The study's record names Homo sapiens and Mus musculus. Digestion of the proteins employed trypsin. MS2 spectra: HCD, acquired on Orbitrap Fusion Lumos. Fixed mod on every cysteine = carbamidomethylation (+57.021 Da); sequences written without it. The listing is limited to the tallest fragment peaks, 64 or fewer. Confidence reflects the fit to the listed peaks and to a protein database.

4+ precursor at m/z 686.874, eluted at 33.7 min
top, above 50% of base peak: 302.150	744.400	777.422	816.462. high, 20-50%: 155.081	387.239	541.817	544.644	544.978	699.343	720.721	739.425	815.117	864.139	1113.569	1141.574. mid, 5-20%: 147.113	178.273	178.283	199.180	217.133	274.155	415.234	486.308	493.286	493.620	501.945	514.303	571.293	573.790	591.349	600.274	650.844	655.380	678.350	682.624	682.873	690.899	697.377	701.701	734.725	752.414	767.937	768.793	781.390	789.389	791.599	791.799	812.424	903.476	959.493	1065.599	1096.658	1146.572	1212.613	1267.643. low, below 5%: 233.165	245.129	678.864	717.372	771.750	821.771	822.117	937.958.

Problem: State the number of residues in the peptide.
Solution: It has 26 residues.

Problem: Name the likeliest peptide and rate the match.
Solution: GPFIVAAREGDPGPAQVPQPAVRMRK, 0.99

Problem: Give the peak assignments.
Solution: y1 (147.113) | b2 (155.081) | internal-PF-CO (217.133) | internal-PF (245.129) | a3 (274.155) | b3 (302.150) | a4 (387.239) | b4 (415.234) | a5 (486.308) | y8²⁺ (493.286) | b5 (514.303) | y9²⁺ (541.817) | y15³⁺ (544.644) | y15³⁺ 13C (544.978) | y10²⁺ (591.349) | y11²⁺ (655.380) | p-NH3⁴⁺ (682.624) | p-NH3⁴⁺ 13C (682.873) | y12²⁺ (690.899) | y20³⁺ (720.721) | y13²⁺ (739.425) | y21³⁺ (744.400) | y14²⁺ (767.937) | y22³⁺ (777.422) | y23³⁺ (815.117) | y15²⁺ (816.462) | y24³⁺ (864.139) | y9-NH3 (1065.599) | b11 (1113.569) | b13 (1267.643)